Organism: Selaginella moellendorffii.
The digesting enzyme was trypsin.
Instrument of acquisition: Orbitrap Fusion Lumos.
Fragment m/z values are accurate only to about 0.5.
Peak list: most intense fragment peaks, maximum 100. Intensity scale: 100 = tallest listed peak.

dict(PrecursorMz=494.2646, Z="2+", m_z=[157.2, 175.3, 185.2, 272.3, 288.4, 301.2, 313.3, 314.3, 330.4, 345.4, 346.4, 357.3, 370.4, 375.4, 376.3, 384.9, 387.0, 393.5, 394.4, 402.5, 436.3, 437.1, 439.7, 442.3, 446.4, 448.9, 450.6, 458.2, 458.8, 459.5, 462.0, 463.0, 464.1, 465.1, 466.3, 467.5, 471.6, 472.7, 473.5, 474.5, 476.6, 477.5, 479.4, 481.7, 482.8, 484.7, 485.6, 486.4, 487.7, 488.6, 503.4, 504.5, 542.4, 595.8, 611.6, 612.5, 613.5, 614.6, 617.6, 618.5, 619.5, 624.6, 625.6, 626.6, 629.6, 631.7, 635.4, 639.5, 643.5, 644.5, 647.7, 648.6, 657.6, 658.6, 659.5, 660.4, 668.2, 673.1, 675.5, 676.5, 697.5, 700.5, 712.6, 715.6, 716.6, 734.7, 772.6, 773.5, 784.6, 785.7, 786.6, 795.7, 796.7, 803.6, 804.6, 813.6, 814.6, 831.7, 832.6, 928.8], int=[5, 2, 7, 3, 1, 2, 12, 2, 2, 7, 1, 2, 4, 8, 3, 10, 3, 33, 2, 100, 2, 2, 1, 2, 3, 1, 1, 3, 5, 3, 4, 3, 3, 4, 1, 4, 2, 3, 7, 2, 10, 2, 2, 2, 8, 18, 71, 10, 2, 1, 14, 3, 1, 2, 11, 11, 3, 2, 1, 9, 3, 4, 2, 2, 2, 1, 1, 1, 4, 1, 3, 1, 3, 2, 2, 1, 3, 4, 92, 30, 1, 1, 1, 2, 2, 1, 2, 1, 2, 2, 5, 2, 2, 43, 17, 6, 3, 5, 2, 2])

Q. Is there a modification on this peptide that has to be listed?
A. No modifications to list.

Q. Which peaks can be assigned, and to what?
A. 402.5 (y8++), 675.5 (y7), 485.6 (precursor-H2O++), 803.6 (y8), 393.5 (y8-H2O++), 676.5 (y7 isotope), 804.6 (y8 isotope), 503.4 (y5), 313.3 (b3), 618.5 (y6), 345.4 (y3), 813.6 (b9), 786.6 (y8-NH3), 370.4 (b4), 643.5 (b7), 446.4 (y4), 814.6 (b9 isotope), 504.5 (y5 isotope), 619.5 (y6 isotope), 644.5 (b7 isotope)

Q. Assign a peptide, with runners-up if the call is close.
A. ALQGDGTGIR
Estimated confidence: 0.99

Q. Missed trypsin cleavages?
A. Missed cleavages: none.

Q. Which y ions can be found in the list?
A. y3, y4, y5, y6, y7 and y8.